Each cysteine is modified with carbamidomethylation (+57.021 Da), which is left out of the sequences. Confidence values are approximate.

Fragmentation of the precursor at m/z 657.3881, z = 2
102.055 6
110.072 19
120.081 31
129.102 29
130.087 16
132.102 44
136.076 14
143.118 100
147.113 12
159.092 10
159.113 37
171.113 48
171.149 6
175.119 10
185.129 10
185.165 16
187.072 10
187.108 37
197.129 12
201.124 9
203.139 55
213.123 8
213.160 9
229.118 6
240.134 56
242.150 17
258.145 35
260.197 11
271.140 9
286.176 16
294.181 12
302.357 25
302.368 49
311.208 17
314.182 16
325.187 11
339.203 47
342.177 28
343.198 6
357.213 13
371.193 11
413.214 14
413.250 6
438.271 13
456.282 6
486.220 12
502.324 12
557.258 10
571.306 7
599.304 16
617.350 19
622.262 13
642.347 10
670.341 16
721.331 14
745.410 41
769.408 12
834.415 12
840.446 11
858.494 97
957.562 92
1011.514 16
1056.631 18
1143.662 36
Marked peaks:
143.12 → a2+
858.49 → y7+
957.56 → y8+
240.13 → b3-H2O+
171.11 → b2+
339.20 → b4-H2O+
745.41 → y6+
159.11 → SV-CO internal
187.11 → SV internal
1143.66 → y10+
258.15 → b3+
129.10 → y1-H2O+
617.35 → y5+
1056.63 → y9+
242.15 → IQ internal
286.18 → SVV internal
130.09 → y1-NH3+
185.17 → VI-CO internal
357.21 → b4+
438.27 → b5-H2O+
502.32 → y4+
147.11 → y1+
486.22 → IQDE internal
260.20 → y2+
213.16 → VI internal
201.12 → IS internal
456.28 → b5+
102.06 → imm(E)
Possible identities:
1) GISVVIQDELLK | 99%
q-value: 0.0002; From protein: UDP-N-acetylglucosamine--N-acetylmuramyl-(pentapeptide) pyrophosphoryl-undecaprenol N-acetylglucosamine transferase (murG, Q5ZXC4); Position in protein: 302-313; Taxon: Legionella pneumophila; Precursor neutral mass: 1312.762 Da; Order not fixed by the main ion series: G1-I2, E9-L10

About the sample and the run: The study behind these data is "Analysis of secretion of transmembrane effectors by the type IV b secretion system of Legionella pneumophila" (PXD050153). Source organism: Legionella pneumophila. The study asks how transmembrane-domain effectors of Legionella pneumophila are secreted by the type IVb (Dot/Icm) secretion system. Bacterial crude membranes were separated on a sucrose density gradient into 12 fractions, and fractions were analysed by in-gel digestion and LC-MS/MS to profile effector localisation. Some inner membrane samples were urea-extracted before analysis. Enzymatic digestion was performed using trypsin. Fragment spectra were generated by HCD and measured on Q Exactive.